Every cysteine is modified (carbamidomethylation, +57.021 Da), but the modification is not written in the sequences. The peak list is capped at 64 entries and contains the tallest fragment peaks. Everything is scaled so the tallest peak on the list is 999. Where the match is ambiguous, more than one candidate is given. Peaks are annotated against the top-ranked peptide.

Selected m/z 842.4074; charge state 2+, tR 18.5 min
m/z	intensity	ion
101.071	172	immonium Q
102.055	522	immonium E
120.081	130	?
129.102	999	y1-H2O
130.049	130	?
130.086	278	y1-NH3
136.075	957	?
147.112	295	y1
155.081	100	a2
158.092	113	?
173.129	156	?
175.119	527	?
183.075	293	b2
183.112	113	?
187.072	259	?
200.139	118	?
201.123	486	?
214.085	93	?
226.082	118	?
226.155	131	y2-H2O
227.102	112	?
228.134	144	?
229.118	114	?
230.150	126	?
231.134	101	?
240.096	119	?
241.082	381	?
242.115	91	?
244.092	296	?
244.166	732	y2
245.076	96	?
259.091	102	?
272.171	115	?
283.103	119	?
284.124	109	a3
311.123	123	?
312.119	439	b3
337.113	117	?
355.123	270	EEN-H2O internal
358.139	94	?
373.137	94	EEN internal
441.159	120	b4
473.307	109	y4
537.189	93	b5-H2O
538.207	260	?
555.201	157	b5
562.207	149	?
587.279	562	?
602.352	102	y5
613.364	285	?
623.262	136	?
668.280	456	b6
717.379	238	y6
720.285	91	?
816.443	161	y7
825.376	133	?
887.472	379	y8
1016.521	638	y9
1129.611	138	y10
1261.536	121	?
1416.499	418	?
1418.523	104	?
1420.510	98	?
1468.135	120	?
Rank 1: (pyro)-QAEENIEAVDETKPK
Probability correct: 0.99
Mods: cyclisation to pyroglutamate on the N-terminus
Elemental formula: C71H114N18O29
Calculated monoisotopic mass: 1682.7999 Da
Share of listed intensity explained: 47%
Organism: Homo sapiens

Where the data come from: The sample material stems from Homo sapiens. Fragmented using HCD.